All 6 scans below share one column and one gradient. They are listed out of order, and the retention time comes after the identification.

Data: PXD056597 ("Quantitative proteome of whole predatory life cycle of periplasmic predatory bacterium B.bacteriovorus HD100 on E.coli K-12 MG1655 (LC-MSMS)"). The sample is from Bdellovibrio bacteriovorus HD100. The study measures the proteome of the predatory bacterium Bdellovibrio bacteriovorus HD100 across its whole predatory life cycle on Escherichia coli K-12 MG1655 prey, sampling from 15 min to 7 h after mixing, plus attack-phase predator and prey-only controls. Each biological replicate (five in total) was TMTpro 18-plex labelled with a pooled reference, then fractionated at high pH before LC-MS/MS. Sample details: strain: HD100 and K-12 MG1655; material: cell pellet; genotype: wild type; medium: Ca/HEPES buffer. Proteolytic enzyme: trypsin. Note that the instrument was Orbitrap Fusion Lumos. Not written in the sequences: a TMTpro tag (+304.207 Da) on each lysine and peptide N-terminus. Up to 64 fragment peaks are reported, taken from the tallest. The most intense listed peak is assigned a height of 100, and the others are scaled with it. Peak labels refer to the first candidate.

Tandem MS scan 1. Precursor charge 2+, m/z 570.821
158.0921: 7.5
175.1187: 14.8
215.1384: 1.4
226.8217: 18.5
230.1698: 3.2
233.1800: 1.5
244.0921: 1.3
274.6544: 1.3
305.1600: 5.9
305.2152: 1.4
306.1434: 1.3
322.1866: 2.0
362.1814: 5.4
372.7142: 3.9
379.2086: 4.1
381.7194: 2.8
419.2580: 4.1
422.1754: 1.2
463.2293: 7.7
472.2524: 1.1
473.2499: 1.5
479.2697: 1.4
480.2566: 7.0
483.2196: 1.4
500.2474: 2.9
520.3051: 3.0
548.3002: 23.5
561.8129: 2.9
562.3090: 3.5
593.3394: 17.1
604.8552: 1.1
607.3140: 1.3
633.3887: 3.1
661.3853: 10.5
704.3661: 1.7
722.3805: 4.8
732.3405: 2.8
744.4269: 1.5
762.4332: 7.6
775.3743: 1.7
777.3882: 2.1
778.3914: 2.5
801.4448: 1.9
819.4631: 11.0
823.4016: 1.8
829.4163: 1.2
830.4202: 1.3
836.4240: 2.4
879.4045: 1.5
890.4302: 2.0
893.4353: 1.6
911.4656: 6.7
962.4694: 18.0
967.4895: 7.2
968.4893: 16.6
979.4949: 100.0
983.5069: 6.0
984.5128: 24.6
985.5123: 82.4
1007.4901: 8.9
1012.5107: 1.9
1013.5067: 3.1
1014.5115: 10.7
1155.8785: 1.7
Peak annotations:
* 548.3002 = b2
* 593.3394 = y5
* 175.1187 = y1
* 819.4631 = b5
* 661.3853 = b3
* 463.2293 = y4-NH3
* 762.4332 = b4
* 158.0921 = y1-NH3
* 480.2566 = y4
* 305.1600 = y2-NH3
* 362.1814 = y3-NH3
* 722.3805 = y6
* 419.2580 = b1
* 379.2086 = y3
* 562.3090 = p-NH3(2+)
* 633.3887 = a3
* 520.3051 = a2
* 561.8129 = p-H2O(2+)
* 322.1866 = y2
* 801.4448 = b5-H2O
* 704.3661 = y6-H2O
* 744.4269 = b4-H2O
* 305.2152 = tag ion
* 306.1434 = internal-TGF
First choice: NEITGFR
Estimated probability: 0.99
Elution time: 50.1 minutes

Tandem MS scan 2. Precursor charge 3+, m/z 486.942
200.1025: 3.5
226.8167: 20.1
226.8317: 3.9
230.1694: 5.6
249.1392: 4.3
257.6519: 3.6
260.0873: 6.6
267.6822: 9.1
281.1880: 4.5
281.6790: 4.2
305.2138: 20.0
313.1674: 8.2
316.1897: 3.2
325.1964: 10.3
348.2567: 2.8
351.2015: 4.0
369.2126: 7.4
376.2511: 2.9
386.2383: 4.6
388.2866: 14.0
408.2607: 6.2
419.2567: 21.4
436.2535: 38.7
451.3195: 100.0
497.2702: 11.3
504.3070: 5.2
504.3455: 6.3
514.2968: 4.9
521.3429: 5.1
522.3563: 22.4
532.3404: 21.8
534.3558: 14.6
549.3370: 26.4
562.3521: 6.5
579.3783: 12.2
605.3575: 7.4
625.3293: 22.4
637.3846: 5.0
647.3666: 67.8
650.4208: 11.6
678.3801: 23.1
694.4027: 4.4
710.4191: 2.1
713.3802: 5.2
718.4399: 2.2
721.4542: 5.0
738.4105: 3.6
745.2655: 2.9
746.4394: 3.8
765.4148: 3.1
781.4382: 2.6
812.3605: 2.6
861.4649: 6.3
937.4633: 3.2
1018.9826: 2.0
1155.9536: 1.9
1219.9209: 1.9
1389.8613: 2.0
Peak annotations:
* 451.3195 = y1
* 436.2535 = b1
* 549.3370 = b2
* 678.3801 = b3
* 522.3563 = y2
* 305.2138 = tag ion
* 260.0873 = internal-SGD
* 504.3455 = y2-H2O
* 408.2607 = a1
* 521.3429 = a2
* 637.3846 = y3
* 694.4027 = y4
* 937.4633 = b6
* 765.4148 = b4
* 781.4382 = y5
First choice: MIESGDAK
Estimated probability: 0.99
Elution time: 49.7 minutes

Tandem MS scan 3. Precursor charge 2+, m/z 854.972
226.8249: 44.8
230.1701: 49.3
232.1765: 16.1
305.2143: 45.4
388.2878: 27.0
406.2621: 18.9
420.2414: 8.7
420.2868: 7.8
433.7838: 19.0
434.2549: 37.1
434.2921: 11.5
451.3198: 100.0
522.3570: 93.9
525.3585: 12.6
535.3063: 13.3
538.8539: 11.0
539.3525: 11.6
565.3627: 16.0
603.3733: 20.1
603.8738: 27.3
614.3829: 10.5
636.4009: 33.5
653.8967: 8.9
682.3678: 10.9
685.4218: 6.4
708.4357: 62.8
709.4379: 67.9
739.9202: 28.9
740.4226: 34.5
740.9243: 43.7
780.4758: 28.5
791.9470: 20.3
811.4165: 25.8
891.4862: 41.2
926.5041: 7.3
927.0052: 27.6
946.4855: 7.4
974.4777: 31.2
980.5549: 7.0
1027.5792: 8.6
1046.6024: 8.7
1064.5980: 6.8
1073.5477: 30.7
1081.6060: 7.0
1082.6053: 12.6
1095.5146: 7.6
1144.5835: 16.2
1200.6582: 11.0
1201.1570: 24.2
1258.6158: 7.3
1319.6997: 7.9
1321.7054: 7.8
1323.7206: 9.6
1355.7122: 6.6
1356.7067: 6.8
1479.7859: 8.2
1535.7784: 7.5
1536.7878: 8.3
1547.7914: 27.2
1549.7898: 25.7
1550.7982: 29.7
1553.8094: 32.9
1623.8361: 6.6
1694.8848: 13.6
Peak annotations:
* 451.3198 = y1
* 305.2143 = tag ion
* 636.4009 = y3
* 974.4777 = b5
* 1073.5477 = b6
* 811.4165 = b4
* 406.2621 = b1
* 1144.5835 = b7
* 565.3627 = y2
* 535.3063 = b2
* 434.2921 = y1-NH3
* 682.3678 = b3
* 1027.5792 = y6
* 946.4855 = a5
* 1258.6158 = b8
First choice: TEFEYVANK
Estimated probability: 0.99
Elution time: 62.7 minutes

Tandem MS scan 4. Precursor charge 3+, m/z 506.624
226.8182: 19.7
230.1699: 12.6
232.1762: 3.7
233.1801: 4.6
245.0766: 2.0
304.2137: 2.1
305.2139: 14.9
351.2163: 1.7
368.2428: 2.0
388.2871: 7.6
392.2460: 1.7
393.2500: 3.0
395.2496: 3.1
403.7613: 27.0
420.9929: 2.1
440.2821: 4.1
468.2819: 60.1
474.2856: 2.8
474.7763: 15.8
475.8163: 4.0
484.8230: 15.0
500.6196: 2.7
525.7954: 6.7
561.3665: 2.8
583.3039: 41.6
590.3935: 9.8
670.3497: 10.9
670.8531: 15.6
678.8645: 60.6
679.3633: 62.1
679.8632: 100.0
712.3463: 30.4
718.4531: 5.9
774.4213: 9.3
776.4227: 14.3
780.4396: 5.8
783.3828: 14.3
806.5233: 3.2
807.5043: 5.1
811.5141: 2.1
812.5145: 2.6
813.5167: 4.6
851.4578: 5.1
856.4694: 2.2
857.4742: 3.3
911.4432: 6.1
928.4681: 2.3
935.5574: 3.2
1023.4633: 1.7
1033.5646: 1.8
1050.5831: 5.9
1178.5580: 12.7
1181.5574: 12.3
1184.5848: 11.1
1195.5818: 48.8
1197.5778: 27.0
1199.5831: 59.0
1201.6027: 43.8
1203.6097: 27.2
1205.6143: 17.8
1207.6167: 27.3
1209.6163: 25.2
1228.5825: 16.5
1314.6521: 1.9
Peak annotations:
* 468.2819 = b1
* 583.3039 = b2
* 712.3463 = b3
* 403.7613 = y4(2+)
* 305.2139 = tag ion
* 783.3828 = b4
* 590.3935 = y2-NH3
* 525.7954 = y6(2+)
* 911.4432 = b5
* 718.4531 = y3-NH3
* 1050.5831 = y6
* 440.2821 = a1
* 935.5574 = y5
* 806.5233 = y4
* 395.2496 = y4-NH3(2+)
* 500.6196 = p-H2O(3+)
* 304.2137 = y2(2+)
* 368.2428 = y3(2+)
* 1033.5646 = y6-NH3
First choice: YDEAQKR
Estimated probability: 0.99
Elution time: 34.0 minutes

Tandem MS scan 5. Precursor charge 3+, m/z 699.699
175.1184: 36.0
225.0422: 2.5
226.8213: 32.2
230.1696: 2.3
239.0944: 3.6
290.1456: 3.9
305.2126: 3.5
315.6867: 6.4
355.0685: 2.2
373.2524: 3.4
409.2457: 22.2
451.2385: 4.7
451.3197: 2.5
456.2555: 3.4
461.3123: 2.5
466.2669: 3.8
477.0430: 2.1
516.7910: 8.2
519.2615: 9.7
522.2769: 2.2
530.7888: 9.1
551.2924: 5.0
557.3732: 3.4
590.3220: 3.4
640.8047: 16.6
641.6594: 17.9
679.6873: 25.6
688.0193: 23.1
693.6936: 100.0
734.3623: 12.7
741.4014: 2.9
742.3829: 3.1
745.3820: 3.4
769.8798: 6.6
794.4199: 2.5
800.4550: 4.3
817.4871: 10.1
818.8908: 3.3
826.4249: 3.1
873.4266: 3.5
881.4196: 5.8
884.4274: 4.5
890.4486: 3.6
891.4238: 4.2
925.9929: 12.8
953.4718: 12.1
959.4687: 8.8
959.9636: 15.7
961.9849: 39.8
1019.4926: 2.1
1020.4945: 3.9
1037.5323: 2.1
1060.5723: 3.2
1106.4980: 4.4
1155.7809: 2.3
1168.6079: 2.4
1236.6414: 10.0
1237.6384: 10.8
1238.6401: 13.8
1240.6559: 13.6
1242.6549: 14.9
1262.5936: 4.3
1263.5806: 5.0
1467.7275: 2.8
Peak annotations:
* 693.6936 = p-H2O(3+)
* 961.9849 = b13(2+)
* 175.1184 = y1
* 409.2457 = b4(2+)
* 640.8047 = y10(2+)
* 734.3623 = b9(2+)
* 953.4718 = b13-NH3(2+)
* 817.4871 = b4
* 519.2615 = y8(2+)
* 530.7888 = b6(2+)
* 769.8798 = b10(2+)
* 315.6867 = y5(2+)
* 1263.5806 = y10-NH3
* 1262.5936 = y10-H2O
* 800.4550 = b4-NH3
* 1020.4945 = y8-NH3
* 290.1456 = y2
* 466.2669 = b5(2+)
* 890.4486 = y7
* 305.2126 = tag ion
* 873.4266 = y7-NH3
* 456.2555 = internal-ALRD
* 557.3732 = b2-NH3
* 818.8908 = y13(2+)
* 1060.5723 = b6
* 826.4249 = b11(2+)
* 742.3829 = y6-NH3
* 741.4014 = y6-H2O
* 1467.7275 = b9
* 461.3123 = b1
* 522.2769 = b6-NH3(2+)
First choice: RLQDNEFMEALRDR
Estimated probability: 0.99
Elution time: 64.3 minutes

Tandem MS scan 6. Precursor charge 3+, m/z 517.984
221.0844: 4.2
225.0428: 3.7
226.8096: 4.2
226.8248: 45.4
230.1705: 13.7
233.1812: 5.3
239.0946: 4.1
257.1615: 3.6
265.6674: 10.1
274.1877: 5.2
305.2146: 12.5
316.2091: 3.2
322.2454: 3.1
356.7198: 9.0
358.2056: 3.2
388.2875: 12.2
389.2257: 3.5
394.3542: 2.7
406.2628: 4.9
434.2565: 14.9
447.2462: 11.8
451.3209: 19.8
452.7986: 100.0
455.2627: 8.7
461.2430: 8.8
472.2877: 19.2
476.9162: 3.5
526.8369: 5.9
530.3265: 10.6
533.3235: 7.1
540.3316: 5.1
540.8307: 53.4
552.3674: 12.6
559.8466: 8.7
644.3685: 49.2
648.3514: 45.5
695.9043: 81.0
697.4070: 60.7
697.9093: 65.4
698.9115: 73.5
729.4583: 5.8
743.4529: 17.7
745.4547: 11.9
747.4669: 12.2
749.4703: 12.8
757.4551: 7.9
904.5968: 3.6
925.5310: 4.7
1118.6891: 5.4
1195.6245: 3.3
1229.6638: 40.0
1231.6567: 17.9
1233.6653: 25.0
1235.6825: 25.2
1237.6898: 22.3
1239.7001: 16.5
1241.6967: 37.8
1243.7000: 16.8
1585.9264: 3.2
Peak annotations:
* 452.7986 = y5(2+)
* 540.8307 = b4(2+)
* 648.3514 = b3
* 472.2877 = y4
* 434.2565 = b1
* 305.2146 = tag ion
* 455.2627 = y4-NH3
* 559.8466 = y7(2+)
* 533.3235 = b2
* 1118.6891 = y7
* 274.1877 = y2
* 406.2628 = a1
* 904.5968 = y5
* 257.1615 = y2-NH3
* 358.2056 = y3-NH3
First choice: EVDKPTVR
Estimated probability: 0.98
Elution time: 42.4 minutes